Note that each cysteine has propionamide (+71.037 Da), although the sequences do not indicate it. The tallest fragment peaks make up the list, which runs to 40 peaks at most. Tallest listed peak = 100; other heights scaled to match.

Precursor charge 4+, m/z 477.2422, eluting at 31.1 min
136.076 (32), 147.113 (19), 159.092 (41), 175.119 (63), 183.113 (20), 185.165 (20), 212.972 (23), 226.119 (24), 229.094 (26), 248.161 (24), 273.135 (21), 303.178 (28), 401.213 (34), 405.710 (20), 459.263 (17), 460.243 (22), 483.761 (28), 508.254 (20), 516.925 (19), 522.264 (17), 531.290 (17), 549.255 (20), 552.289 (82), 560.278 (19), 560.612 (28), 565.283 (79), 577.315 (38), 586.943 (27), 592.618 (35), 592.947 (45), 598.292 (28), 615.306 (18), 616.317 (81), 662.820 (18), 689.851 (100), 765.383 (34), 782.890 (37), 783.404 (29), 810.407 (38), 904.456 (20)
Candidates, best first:
* LNNWFQHRPPGASPER | 0.99
Formula: C85H124N28O23 | Precursor error: +0.1 ppm | Backbone bonds with an ion: 10 of 15 | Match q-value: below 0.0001 | From protein: Mannosyl-oligosaccharide glucosidase (MOGS, A0A3Q1M9D9) | Position in protein: 281-296 | Taxon: Bos taurus
Marked peaks: 159.092 immonium W, 175.119 y1, 226.119 internal-PGA, 229.094 internal-NN, 401.213 y3, 405.710 y8²⁺, 460.243 y12³⁺, 483.761 y9²⁺, 522.264 y13³⁺, 552.289 y10²⁺, 560.278 y14³⁺, 560.612 y14³⁺ iso1, 598.292 y15³⁺, 616.317 y11²⁺, 689.851 y12²⁺, 782.890 y13²⁺, 810.407 y8

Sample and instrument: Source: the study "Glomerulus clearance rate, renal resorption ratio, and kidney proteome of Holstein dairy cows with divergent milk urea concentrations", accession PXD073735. Sample organism: Bos taurus. The digesting enzyme was trypsin. Which instrument? Q Exactive HF.